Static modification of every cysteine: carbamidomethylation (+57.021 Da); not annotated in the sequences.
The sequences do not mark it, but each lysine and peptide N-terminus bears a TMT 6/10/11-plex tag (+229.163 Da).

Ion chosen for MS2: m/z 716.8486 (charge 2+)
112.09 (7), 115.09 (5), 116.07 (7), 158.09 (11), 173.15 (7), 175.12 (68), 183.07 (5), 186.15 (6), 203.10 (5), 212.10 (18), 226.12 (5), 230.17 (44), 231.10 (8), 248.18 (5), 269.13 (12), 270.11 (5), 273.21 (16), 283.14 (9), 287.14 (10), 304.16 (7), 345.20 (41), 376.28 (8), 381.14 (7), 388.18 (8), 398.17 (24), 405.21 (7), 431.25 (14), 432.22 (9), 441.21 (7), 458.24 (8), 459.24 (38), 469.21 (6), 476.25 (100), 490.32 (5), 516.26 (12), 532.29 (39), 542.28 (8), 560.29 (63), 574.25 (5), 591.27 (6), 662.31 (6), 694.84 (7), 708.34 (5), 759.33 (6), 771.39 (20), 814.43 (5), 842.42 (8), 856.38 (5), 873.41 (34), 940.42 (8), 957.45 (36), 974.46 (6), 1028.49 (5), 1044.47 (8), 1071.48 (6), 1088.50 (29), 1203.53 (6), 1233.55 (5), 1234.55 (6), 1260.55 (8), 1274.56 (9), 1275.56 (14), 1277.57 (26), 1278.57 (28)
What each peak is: y4 476.25, y1 175.12, b3 560.29, tag ion 230.17, b1 345.20, a3 532.29, b2 459.24, b7 957.45, y8 873.41, y10 1088.50, int. PNAN(deam) 398.17, b5 771.39, int. PN 212.10, a2 431.25, y1-17 158.09, y2-17 287.14, int. PNA 283.14, b7-17 940.42, y4-18 458.24, y3-17 388.18, b3-18 542.28, int. TE 231.10, b6 842.42, y2 304.16, R-17 immonium 112.09, y3 405.21, y9 974.46, y7-17 759.33, y10-17 1071.48, y6 662.31, y5 591.27, int. PNAN(deam)A 469.21, int. TE-28 203.10, b8 1028.49, y5-17 574.25, y8-17 856.38, p-17^2 708.34, a6 814.43
Candidate: DNTPNAN(deam)ATER - 99%
Chemical formula: C54[13C]4H94N17[15N]O24
Explained intensity: 76%
Backbone bonds with an ion: 9 of 10
Protein: Macrophage colony-stimulating factor 1 (Csf1, P07141)
Species: Mus musculus
Neutral mass: 1431.683 Da

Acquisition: Sample source (organism): Mus musculus. Sample conditions: strain: C57BL/6J; material: pancreatic islets.